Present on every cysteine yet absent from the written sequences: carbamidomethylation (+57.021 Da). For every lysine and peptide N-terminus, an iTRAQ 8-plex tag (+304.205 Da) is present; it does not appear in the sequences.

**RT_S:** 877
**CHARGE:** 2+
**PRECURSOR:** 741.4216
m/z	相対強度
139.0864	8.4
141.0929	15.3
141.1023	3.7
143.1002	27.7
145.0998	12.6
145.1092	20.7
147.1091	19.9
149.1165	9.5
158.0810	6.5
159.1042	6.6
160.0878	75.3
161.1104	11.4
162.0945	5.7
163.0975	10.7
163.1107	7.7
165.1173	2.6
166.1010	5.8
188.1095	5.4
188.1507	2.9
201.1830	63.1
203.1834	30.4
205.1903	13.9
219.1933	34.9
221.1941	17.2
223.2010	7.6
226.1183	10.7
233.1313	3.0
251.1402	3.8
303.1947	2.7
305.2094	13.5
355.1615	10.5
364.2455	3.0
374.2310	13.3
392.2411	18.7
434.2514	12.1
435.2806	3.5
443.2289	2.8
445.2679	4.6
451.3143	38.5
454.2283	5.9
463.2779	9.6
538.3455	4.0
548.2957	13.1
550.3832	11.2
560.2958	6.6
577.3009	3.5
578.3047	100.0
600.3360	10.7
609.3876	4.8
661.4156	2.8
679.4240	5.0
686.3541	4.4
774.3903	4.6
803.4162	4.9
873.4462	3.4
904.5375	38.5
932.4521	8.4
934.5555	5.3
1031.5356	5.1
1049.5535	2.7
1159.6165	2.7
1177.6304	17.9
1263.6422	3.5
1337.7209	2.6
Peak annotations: 451.3143 y1 +K, 550.3832 y2 +V, 679.4240 y3 +E, 904.5375 y5 +PQ, 392.2411 b1 +S, 463.2779 b2 +A, 578.3047 b3 +D, 803.4162 b5 +PQ, 932.4521 b6 +E, 661.4156 y3-H2O, 445.2679 b2-H2O, 560.2958 b3-H2O, 364.2455 a1, 435.2806 a2, 355.1615 int(PQE), 454.2283 int(PQEV), 305.2094 whole tag
Peptide: SADPQEVK
Confidence: 0.98
Mods: only the fixed ones | Monoisotopic mass: 1480.8347 Da | Share of listed intensity explained: 34% | Taxon: Microcystis aeruginosa | Neutral mass: 1480.829 Da

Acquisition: Species sampled: Microcystis aeruginosa. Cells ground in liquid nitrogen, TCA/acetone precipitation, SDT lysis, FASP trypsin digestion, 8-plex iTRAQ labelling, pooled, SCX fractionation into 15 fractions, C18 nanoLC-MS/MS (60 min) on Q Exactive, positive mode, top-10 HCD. Conditions of this sample: strain: FACHB-905; material: cells; medium: BG-11 with varied phosphorus; time: 7 days; mixed conditions: phosphorus 5.4 mg/L (2 replicates), 0.054 mg/L (3 replicates), 0 mg/L (3 replicates); fraction: SCX fraction 8. Proteins were subjected to digestion with trypsin. Acquisition: HCD on Q Exactive HF.